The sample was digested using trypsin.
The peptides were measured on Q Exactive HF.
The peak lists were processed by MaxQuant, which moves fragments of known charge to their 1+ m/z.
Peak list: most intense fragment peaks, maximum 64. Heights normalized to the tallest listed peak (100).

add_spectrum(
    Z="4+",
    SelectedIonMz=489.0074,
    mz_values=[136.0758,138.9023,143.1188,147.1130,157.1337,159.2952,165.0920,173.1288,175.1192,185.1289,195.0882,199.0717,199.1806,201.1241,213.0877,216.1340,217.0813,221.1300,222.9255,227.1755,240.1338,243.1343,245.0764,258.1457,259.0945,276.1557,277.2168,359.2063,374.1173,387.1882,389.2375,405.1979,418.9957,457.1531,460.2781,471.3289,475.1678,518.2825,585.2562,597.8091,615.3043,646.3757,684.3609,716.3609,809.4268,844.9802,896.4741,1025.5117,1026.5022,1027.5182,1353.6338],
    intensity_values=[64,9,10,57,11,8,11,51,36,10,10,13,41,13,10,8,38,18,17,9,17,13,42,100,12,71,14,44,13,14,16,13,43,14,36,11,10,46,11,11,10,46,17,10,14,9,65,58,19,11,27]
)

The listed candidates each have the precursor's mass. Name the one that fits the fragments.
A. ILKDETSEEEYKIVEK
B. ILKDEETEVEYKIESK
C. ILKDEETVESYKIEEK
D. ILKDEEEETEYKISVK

Result: C, ILKDEETVESYKIEEK. The b and y ions that match come to 3 for A, 3 for B, 8 for C and 2 for D.

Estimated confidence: 0.99
Peak assignments: 147.11 y1 | 276.16 y2 | 405.20 y3 | 518.28 y4 | 646.38 y5 | 896.47 y7 | 1025.51 y8 | 227.18 b2 | 258.15 y2-18 | 387.19 y3-18 | 199.18 a2 | 173.13 int(TV-28) | 199.07 int(ES-18) | 201.12 int(TV) | 217.08 int(ES) | 243.13 int(IE) | 245.08 int(DE) | 259.09 int(EE) | 374.12 int(DEE) | 475.17 int(DEET) | 136.08 Y immonium